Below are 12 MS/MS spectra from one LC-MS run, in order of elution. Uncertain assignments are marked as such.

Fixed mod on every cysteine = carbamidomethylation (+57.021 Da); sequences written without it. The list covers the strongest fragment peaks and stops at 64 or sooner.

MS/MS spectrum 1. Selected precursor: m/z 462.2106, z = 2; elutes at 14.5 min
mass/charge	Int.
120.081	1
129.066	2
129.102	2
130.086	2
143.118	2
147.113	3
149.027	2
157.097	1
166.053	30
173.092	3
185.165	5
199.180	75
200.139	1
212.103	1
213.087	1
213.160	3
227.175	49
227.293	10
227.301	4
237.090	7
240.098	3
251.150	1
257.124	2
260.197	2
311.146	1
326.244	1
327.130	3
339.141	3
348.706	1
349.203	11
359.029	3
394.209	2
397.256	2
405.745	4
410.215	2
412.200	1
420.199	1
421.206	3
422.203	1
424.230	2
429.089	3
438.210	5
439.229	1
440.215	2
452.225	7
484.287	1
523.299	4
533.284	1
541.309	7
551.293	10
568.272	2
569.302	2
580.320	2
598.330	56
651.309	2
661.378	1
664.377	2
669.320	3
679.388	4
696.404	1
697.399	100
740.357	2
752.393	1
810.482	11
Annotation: 166.053 -> y1, 237.090 -> y2, 240.098 -> b2-NH3, 327.130 -> b3-NH3, 173.092 -> y2-CH4SO, 669.320 -> b6-H2O, 568.272 -> b5-H2O, 257.124 -> b2, 740.357 -> b7-H2O, 440.215 -> b4-NH3, 439.229 -> b4-H2O
Likeliest peptide: QQSLETAM[Oxidation] [low]

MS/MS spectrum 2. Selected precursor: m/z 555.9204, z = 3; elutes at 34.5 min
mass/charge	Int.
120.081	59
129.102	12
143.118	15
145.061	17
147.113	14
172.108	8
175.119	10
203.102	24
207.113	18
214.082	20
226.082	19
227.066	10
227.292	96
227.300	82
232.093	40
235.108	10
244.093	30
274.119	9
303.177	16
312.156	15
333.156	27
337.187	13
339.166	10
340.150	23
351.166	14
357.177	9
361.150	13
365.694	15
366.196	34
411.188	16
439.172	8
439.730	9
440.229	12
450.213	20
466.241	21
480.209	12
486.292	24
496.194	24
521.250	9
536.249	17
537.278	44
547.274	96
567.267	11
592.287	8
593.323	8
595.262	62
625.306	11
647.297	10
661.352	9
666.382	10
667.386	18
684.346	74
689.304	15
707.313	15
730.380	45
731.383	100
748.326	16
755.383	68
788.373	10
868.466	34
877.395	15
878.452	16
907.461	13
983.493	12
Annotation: 595.262 -> b5, 496.194 -> b4, 450.213 -> y4, 536.249 -> y11++, 303.177 -> y3, 707.313 -> y7, 689.304 -> y7-H2O, 567.267 -> a5, 175.119 -> y1, 788.373 -> y8-H2O, 521.250 -> y5, 274.119 -> a2, 439.172 -> b3, 592.287 -> y6
Likeliest peptide: DWHGVPGQ[Ammonia-loss]VDAAM[Oxidation]AGR [very low]

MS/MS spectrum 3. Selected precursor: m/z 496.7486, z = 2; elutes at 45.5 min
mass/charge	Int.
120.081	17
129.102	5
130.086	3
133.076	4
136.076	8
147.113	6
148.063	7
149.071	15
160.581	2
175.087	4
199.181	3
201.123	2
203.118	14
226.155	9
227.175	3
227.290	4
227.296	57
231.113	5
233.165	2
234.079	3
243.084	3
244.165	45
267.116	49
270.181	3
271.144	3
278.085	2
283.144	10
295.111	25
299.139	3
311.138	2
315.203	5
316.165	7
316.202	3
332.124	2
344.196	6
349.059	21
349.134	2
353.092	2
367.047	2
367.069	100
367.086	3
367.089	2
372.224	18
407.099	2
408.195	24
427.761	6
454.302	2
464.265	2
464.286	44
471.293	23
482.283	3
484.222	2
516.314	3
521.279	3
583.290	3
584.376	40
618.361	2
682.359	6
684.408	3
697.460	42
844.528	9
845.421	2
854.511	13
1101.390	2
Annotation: 120.081 -> imm F, 283.144 -> a2, 136.076 -> imm Y, 147.113 -> y1, 682.359 -> y5, 129.102 -> y1-H2O, 583.290 -> y4, 130.086 -> y1-NH3, 618.361 -> y5-CH4SO, 845.421 -> y6, 484.222 -> y3, 311.138 -> b2
Likeliest peptide: FYVVM[Oxidation]W[Trp->Kynurenin]K [low]

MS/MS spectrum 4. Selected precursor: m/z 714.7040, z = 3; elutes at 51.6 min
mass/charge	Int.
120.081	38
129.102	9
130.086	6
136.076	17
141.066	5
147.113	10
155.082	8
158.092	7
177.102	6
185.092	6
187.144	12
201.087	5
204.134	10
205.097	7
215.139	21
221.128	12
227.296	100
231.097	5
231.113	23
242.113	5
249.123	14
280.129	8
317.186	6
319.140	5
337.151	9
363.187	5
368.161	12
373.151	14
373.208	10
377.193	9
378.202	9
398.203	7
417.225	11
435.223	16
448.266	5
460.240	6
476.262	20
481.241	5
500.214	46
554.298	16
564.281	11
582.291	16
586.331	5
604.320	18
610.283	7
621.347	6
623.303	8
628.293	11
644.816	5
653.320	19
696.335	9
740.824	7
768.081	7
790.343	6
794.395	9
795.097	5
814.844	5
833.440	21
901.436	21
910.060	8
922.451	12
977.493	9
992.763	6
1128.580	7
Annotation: 901.436 -> y9, 1128.580 -> b14, 158.092 -> y1-NH3, 586.331 -> y6
Likeliest peptide: GAQGPAGPAGPPGLIGEQ[Deamidated]GISGPR [low]

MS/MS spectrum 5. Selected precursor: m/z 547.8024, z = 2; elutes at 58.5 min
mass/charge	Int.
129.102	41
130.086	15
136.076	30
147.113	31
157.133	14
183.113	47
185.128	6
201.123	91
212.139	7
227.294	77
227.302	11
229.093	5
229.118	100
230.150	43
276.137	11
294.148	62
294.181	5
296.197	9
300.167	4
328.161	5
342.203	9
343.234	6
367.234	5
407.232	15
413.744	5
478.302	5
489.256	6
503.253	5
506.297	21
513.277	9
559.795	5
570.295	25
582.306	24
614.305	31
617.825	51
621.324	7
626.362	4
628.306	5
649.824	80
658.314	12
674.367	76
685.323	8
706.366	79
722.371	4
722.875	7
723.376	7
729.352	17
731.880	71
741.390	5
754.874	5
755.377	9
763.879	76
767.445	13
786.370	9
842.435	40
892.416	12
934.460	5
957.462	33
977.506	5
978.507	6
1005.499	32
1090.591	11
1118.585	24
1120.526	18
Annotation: 129.102 -> y1-H2O, 147.113 -> y1, 130.086 -> y1-NH3, 767.445 -> y6, 229.093 -> b3, 294.181 -> y2, 478.302 -> y4, 328.161 -> b4, 300.167 -> a4
Likeliest peptide: GGNVW[Trp->Kynurenin]VALFK [low]

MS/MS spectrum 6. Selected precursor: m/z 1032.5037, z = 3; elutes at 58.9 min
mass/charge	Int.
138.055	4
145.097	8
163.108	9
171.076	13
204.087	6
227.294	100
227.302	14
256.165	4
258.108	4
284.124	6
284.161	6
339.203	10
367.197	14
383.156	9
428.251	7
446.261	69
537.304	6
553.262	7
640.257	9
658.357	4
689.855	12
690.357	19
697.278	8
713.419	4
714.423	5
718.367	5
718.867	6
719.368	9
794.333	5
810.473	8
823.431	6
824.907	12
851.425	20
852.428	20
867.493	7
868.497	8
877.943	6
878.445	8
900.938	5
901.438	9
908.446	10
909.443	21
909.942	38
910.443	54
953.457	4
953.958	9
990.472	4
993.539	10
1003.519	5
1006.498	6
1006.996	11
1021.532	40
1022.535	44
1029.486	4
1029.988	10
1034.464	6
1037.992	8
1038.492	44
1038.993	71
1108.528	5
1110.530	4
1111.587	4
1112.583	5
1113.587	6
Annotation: 910.443 -> y19++ 2nd isotope, 1022.535 -> b11 isotope, 1021.532 -> b11, 909.942 -> y19++ isotope, 909.443 -> y19++, 852.428 -> b9 isotope, 851.425 -> b9, 690.357 -> y14++ isotope, 689.855 -> y14++, 908.446 -> b10, 993.539 -> a11, 1029.988 -> y22-NH3++ isotope, 719.368 -> y15++ 2nd isotope, 810.473 -> y8, 1037.992 -> y22++, 867.493 -> y9, 823.431 -> a9, 1113.587 -> y11 2nd isotope, 537.304 -> b6, 284.161 -> b3, 718.867 -> y15++ isotope, 718.367 -> y15++, 1112.583 -> y11 isotope, 1003.519 -> b11-H2O, 1029.486 -> y22-NH3++, 256.165 -> a3, 713.419 -> y7, 1111.587 -> y11
Likeliest peptide: GIP[Oxidation]GPVGEQGLP[Oxidation]GSP[Oxidation]GPDGPP[Oxidation]GPM[Oxidation]GPP[Oxidation]GLP[Oxidation]GLK [very low]

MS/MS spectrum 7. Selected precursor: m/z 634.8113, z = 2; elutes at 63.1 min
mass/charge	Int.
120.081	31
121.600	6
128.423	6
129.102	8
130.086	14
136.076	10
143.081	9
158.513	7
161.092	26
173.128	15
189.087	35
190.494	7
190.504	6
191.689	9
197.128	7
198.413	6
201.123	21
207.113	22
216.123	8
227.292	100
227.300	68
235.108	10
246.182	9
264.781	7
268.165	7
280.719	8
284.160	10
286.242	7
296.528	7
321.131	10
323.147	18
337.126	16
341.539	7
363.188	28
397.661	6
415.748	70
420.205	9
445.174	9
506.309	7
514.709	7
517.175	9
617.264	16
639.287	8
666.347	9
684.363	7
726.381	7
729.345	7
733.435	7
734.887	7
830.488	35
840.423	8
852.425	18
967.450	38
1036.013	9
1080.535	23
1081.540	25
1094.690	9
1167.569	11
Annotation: 967.450 -> y7, 189.087 -> b2, 363.188 -> y3, 161.092 -> a2, 1081.540 -> y8 isotope, 1080.535 -> y8, 852.425 -> y6, 130.086 -> y1-NH3, 1167.569 -> y9, 284.160 -> b3-H2O, 666.347 -> y5, 129.102 -> y1-H2O
Likeliest peptide: TSLDWW[Trp->Kynurenin]ITDK [fairly high]
Mods: oxidation to kynurenine on W6
Precursor error: -0.3 ppm
Cleavages seen: 6 of 9
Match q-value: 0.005
Species: Homo sapiens

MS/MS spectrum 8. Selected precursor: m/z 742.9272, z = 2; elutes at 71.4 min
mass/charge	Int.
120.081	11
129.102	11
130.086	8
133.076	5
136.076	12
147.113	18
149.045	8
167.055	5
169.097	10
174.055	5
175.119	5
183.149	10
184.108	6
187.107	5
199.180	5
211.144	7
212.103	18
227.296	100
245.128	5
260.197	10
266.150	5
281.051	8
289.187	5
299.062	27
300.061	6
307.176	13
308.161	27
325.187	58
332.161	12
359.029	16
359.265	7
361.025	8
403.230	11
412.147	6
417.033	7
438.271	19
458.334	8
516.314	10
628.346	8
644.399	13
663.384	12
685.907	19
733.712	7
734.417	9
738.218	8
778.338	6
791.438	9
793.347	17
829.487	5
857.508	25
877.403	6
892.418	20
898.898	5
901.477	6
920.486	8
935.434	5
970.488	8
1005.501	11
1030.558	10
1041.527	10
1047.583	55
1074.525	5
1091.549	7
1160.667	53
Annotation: 325.187 -> b3, 1047.583 -> y9, 1160.667 -> y10, 308.161 -> b3-NH3, 857.508 -> y8, 438.271 -> b4, 685.907 -> y12++, 212.103 -> b2, 147.113 -> y1, 644.399 -> y6, 307.176 -> b3-H2O, 129.102 -> y1-H2O, 1030.558 -> y9-NH3, 183.149 -> PI-CO internal, 260.197 -> y2, 734.417 -> prec-NH3++, 458.334 -> y4, 130.086 -> y1-NH3, 628.346 -> b5, 359.265 -> y3, 211.144 -> PI internal, 184.108 -> a2
Likeliest peptide: NPILW[Trp->Kynurenin]NVADVVIK [fairly high]
Mods: oxidation to kynurenine on W5
Precursor error: -0.0 ppm
Cleavages seen: 10 of 12
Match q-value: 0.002
Species: Homo sapiens

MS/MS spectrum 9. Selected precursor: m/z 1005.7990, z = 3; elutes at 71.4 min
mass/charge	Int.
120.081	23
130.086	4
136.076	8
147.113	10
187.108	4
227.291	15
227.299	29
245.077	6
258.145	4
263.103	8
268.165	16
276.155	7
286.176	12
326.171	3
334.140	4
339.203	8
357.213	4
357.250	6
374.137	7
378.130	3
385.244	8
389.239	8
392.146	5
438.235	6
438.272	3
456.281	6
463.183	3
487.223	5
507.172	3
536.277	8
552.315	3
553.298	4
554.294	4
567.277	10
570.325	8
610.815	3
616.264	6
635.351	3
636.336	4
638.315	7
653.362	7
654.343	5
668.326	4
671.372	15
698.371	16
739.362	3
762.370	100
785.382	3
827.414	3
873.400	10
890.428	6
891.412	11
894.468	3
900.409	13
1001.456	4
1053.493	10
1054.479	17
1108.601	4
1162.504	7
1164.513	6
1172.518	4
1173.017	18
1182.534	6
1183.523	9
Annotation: 762.370 -> y6, 120.081 -> imm F, 1173.017 -> y20++, 1054.479 -> y8, 698.371 -> y6-CH4SO, 268.165 -> b3-H2O, 671.372 -> b7, 286.176 -> b3, 891.412 -> y7, 567.277 -> PSGPVE internal, 147.113 -> y1, 873.400 -> y7-H2O, 1183.523 -> y9, 389.239 -> y3, 136.076 -> imm Y, 263.103 -> FD internal, 536.277 -> y4, 385.244 -> b4, 570.325 -> b6, 653.362 -> b7-H2O, 276.155 -> y2, 374.137 -> PEM[Oxidation] internal, 616.264 -> PEM[Oxidation]LE internal, 357.250 -> a4, 245.077 -> DE internal, 438.235 -> PSGPV internal, 456.281 -> b5, 654.343 -> b7-NH3, 487.223 -> PEM[Oxidation]L internal, 392.146 -> FDE internal, 357.213 -> SVVA internal, 187.108 -> b2, 334.140 -> AFD internal, 130.086 -> y1-NH3, 1108.601 -> b12, 553.298 -> b6-NH3, 258.145 -> y2-H2O, 326.171 -> PVE internal, 552.315 -> b6-H2O, 438.272 -> b5-H2O, 507.172 -> DFDE internal, 894.468 -> b10-H2O, 463.183 -> EAFD internal, 378.130 -> DFD internal, 827.414 -> y7-CH4SO
Likeliest peptide: VSVVANTPSGPVEAFDFDEYQ[Deamidated]PEM[Oxidation]LEK [low]; alternatively VSVVANTPSGPVEAFDFDEYQPEM[Oxidation]LEK as its M+1 isotope [very low]

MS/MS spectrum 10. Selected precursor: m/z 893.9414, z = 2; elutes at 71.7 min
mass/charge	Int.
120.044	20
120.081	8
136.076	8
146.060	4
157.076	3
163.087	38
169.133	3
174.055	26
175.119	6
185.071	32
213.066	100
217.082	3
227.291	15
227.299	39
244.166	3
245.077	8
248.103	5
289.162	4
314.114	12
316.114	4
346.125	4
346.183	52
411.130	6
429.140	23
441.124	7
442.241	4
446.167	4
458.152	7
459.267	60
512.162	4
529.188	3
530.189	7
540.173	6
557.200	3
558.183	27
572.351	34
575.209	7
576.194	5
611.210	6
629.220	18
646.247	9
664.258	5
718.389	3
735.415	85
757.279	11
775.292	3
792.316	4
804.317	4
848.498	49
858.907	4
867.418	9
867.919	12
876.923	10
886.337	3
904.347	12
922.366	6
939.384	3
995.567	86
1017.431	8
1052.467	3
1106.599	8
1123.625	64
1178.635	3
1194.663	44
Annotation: 995.567 -> y8, 735.415 -> y6, 1123.625 -> y9, 459.267 -> y4, 346.183 -> y3, 848.498 -> y7, 1194.663 -> y10, 163.087 -> a1, 572.351 -> y5, 646.247 -> b6-H2O, 136.076 -> imm Y, 245.077 -> DE internal, 120.081 -> imm F, 1106.599 -> y9-NH3, 575.209 -> b5-H2O, 175.119 -> y1, 922.366 -> b8-NH3, 664.258 -> b6, 248.103 -> b2, 792.316 -> b7, 442.241 -> y4-NH3, 316.114 -> DEA internal, 346.125 -> TDE internal, 446.167 -> b4-H2O, 289.162 -> y2, 217.082 -> TD internal, 1052.467 -> b9, 939.384 -> b8, 775.292 -> b7-NH3, 718.389 -> y6-NH3
Likeliest peptide: W[Trp->Kynurenin]GTDEAQFIYILGNR [fairly high]
Mods: oxidation to kynurenine on W1
Precursor error: -0.2 ppm
Cleavages seen: 11 of 14
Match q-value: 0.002
Species: Homo sapiens

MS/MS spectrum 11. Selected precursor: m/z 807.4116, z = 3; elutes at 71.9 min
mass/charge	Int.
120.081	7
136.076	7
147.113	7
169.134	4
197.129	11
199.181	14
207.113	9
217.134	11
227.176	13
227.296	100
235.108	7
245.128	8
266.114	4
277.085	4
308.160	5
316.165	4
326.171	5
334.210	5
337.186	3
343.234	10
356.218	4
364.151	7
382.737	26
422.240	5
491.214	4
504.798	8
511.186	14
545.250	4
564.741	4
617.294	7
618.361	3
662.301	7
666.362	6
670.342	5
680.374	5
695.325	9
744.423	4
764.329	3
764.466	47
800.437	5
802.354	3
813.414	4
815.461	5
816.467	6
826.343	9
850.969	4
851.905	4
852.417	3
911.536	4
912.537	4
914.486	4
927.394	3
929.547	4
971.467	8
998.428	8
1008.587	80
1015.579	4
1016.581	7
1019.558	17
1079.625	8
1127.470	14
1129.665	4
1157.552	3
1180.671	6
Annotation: 1008.587 -> y10, 764.466 -> y8, 382.737 -> y8++, 511.186 -> b4, 1127.470 -> b10, 217.134 -> PF-CO internal, 197.129 -> PV internal, 343.234 -> y3, 207.113 -> a2, 826.343 -> b7, 1079.625 -> y11, 245.128 -> PF internal, 998.428 -> b9, 504.798 -> y10++, 136.076 -> imm Y, 147.113 -> y1, 617.294 -> PAFTAE internal, 120.081 -> imm F, 364.151 -> b3, 235.108 -> b2, 1180.671 -> y12, 334.210 -> y7++, 422.240 -> PPVGA internal, 277.085 -> EM[Oxidation] internal, 169.134 -> PV-CO internal, 912.537 -> y9 isotope, 316.165 -> PAF internal, 911.536 -> y9, 927.394 -> b8
Likeliest peptide: AYEM[Oxidation]PAFTAELTAPFPPVGAPVK [high]
Mods: oxidation on M4
Precursor error: -0.2 ppm
Cleavages seen: 15 of 22
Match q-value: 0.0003
Species: Homo sapiens

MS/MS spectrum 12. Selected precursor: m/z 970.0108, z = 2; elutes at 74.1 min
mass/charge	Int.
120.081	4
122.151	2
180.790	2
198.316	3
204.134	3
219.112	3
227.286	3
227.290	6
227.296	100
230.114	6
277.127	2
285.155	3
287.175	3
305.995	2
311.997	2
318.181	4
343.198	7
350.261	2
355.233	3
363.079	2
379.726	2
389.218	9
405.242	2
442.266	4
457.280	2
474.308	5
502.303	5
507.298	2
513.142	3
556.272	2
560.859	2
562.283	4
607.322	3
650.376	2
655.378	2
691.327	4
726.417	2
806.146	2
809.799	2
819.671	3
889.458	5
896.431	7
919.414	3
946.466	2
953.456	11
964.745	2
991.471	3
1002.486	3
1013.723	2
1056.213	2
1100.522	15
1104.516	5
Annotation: -
Likeliest peptide: no confident match

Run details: Sampled organism(s): Homo sapiens. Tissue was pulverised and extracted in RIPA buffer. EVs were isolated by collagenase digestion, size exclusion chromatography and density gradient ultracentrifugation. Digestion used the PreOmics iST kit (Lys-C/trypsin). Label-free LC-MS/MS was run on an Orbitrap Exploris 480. Proteolysis: trypsin. Mass spectrometer: Orbitrap Exploris 480. Fragmentation method: HCD.